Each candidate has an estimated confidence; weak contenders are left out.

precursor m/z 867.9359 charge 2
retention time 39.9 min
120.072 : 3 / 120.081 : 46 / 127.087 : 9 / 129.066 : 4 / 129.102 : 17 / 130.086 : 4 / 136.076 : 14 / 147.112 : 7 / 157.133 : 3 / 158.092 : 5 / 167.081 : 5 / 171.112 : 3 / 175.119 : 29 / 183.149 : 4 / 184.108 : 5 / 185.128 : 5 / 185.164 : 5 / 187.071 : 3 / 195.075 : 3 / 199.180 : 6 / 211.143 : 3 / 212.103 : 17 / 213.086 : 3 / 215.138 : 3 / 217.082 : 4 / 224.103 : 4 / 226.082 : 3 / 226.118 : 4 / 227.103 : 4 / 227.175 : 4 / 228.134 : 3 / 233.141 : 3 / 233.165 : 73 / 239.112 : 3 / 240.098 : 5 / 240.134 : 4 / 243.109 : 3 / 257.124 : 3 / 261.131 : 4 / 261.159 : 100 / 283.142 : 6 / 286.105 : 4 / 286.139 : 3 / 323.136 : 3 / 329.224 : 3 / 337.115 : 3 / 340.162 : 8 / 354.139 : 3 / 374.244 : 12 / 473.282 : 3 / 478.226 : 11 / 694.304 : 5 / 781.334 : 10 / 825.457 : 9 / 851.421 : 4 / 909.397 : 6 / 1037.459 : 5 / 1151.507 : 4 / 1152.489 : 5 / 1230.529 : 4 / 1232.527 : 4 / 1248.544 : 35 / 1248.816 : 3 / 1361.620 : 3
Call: LFLLPNQQSSESSER 99%
PTMs: none
Formula: C74H119N21O27
Theoretical neutral mass: 1733.8584 Da
Precursor mass error: -0.7 ppm
Intensity explained: 69%
Bonds covered: 10 of 14
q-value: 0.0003
Measured neutral mass: 1733.857 Da
Fragment matches: 120.081 is F immonium, 158.092 is y1-NH3, 175.119 is y1, 183.149 is LP-CO internal, 184.108 is PN-CO internal, 199.180 is LL-CO internal, 211.143 is LP internal, 212.103 is PN internal, 217.082 is SE internal, 227.175 is LL internal, 233.165 is a2, 243.109 is NQ internal, 257.124 is QQ internal, 261.159 is b2, 340.162 is PNQ internal, 374.244 is b3, 478.226 is y4, 694.304 is y6, 781.334 is y7, 909.397 is y8, 1037.459 is y9, 1151.507 is y10, 1230.529 is y11-H2O, 1248.544 is y11, 1361.620 is y12

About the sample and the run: The enzyme used for digestion was trypsin. Peptide fragmentation: HCD.